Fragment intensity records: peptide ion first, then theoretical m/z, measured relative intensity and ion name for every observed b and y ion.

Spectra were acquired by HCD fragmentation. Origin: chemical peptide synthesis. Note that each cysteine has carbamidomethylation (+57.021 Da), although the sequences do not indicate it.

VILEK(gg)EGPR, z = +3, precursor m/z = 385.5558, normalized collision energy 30
175.1190 <160> = y1
213.1598 <370> = b2
272.1717 <160> = y2
326.2438 <30> = b3
329.1932 <1000> = y3
350.6905 <190> = y5++
458.2358 <860> = y4
471.7538 <260> = y7++
528.2958 <30> = y8++
700.3737 <920> = y5
829.4163 <740> = y6
942.5003 <120> = y7

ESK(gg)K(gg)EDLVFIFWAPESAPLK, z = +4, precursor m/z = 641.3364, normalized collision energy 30
147.1128 <60> = y1
260.1969 <10> = y2
357.2496 <200> = y3
371.2107 <840> = y7++
406.7292 <60> = y8++
428.2867 <40> = y4
459.2198 <10> = b3
515.3188 <150> = y5
529.7593 <10> = b7++
579.2935 <40> = b8++
644.3614 <160> = y6
652.8277 <130> = b9++
683.3423 <20> = b15+++
701.3577 <40> = b4
709.3698 <140> = b10++
741.4141 <1000> = y7
768.3829 <10> = b18+++
782.9039 <100> = b11++
812.4512 <150> = y8
830.4003 <20> = b5
875.9436 <20> = b12++
911.4622 <20> = b13++
998.5306 <60> = y9
1058.5112 <20> = b7
1145.5990 <10> = y10
1157.5797 <50> = b8
1304.6481 <30> = b9
1417.7322 <10> = b10
1564.8005 <10> = b11

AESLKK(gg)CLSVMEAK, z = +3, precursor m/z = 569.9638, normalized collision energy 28
147.1128 <70> = y1
201.0870 <370> = b2
218.1499 <160> = y2
288.1190 <100> = b3
347.1925 <40> = y3
478.2330 <130> = y4
522.7789 <10> = b8++
566.2950 <10> = b9++
577.3014 <110> = y5
590.2966 <30> = y9++
615.8292 <10> = b10++
654.3441 <220> = y10++
664.3334 <360> = y6
681.3494 <40> = b11++
710.8862 <140> = y11++
754.4022 <1000> = y12++
771.4359 <10> = b6
777.4175 <100> = y7
818.9235 <130> = y13++
937.4482 <70> = y8
1179.5861 <60> = y9

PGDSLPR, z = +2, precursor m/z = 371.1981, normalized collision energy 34
155.0815 <110> = b2
175.1190 <150> = y1
270.1085 <90> = b3
272.1717 <110> = y2
357.1405 <30> = b4
385.2558 <40> = y3
472.2878 <490> = y4
587.3148 <230> = y5
644.3362 <1000> = y6

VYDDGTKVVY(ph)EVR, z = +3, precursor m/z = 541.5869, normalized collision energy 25
263.1390 <90> = b2
274.1874 <40> = y2
373.1677 <10> = y5++
378.1660 <20> = b3
486.7493 <20> = y7++
565.7839 <100> = y9++
623.2974 <170> = y10++
646.2596 <40> = y4
680.8109 <1000> = y11++
745.3280 <40> = y5
762.3425 <670> = y12++
844.3964 <40> = y6